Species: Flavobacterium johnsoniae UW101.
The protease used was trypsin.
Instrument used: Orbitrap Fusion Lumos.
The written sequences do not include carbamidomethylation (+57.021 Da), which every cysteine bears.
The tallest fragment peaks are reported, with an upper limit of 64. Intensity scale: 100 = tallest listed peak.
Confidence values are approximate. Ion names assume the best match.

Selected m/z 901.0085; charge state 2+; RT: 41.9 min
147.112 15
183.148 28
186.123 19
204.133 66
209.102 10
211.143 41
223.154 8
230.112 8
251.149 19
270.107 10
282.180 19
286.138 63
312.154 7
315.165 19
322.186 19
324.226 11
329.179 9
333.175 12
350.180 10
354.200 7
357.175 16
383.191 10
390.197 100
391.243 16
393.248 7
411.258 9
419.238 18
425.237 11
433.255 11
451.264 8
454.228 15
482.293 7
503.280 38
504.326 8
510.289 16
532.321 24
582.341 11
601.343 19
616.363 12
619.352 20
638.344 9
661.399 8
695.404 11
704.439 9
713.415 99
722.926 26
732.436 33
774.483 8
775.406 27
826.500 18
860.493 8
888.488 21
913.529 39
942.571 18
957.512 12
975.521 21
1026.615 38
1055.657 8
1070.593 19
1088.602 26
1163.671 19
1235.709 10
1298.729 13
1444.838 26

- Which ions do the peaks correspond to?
  y1 +K (147.112) | y2 +G (204.133) | y3 +E (333.175) | y4 +G (390.197) | y5 +I (503.280) | y6 +L (616.363) | y7 +P (713.415) | y8 +L (826.500) | y9 +S (913.529) | y10 +L (1026.615) | y11 +H (1163.671) | y11++ (582.341) | y14 +PLA (1444.838) | y14++ (722.926) | b3 +GDL (286.138) | b4 +A (357.175) | b5 +P (454.228) | b7 +LA (638.344) | b8 +H (775.406) | b9 +L (888.488) | b10 +S (975.521) | b11 +L (1088.602) | b13 +PL (1298.729) | y2-H2O (186.123) | y3-H2O (315.165) | y7-H2O (695.404) | b10-H2O (957.512) | b11-H2O (1070.593) | a4 (329.179) | a9 (860.493) | int. PL-CO (183.148) | int. AH (209.102) | int. PL (211.143) | int. HL-CO (223.154) | int. HL (251.149) | int. LAP (282.180) | int. LAH (322.186) | int. LPL (324.226) | int. LSLP (411.258) | int. PLAH (419.238) | int. HLSL (451.264) | int. PLIGE (510.289) | int. PLAHL (532.321) | int. PLAHLS (619.352)

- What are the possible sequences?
  GDLAPLAHLSLPLIGEGK 99%

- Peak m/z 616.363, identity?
  The peak at m/z 616.363 is y6: the last 6 residues (LIGEGK), charge 1+.

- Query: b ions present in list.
  b3, b4, b5, b7, b8, b9, b10, b11 and b13.

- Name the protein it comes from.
  Histidine ammonia-lyase (Fjoh_2576, A5FGR0), residues 166 to 183.